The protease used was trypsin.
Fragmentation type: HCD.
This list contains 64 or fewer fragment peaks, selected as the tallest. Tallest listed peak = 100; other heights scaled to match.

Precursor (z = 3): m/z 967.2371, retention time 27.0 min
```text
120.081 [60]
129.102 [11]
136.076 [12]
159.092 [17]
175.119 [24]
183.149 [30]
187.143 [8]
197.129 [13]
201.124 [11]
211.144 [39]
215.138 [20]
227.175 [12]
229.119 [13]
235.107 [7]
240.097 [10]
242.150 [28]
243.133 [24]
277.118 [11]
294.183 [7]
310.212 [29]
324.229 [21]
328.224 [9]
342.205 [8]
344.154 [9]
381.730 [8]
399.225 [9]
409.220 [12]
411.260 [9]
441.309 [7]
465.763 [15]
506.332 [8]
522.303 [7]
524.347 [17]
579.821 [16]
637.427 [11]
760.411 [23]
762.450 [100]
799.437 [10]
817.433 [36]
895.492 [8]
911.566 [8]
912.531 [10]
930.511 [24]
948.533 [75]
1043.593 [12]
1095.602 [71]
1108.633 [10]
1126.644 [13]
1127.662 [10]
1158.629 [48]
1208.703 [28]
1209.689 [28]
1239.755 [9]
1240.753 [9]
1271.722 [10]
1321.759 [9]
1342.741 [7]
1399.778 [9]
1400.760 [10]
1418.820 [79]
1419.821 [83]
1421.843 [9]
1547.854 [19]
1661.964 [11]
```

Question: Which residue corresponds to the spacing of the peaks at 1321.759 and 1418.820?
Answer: The gap equals 97.061 and corresponds to proline (P), which has a residue mass of 97.053.

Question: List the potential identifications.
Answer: LTLLTLGAQSQILEPLLFWPYTLLR
Probability: 0.90

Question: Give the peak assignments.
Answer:
  175.12 y1
  762.45 y6
  381.73 y6(2+)
  948.53 y7
  1095.60 y8
  1208.70 y9
  1321.76 y10
  1418.82 y11
  1547.85 y12
  215.14 b2
  328.22 b3
  441.31 b4
  911.57 b9
  1126.64 b11
  1239.76 b12
  930.51 y7-H2O
  465.76 y7-H2O(2+)
  197.13 b2-H2O
  310.21 b3-H2O
  524.35 b5-H2O
  637.43 b6-H2O
  1108.63 b11-H2O
  187.14 a2
  183.15 int. PL-CO
  211.14 int. PL
  227.18 int. LL
  242.15 int. QI
  243.13 int. LE
  324.23 int. PLL
  344.15 int. QSQ
  120.08 immonium F
  136.08 immonium Y
  159.09 immonium W
  1240.75 b12 13C
  1419.82 y11 13C

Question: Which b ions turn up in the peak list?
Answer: b2, b3, b4, b9, b11 and b12.

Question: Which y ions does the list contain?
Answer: y1, y6, y7, y8, y9, y10, y11 and y12.

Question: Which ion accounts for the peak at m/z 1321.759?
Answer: It is y10 at m/z 1321.759: the last 10 residues (LLFWPYTLLR), charge 1+.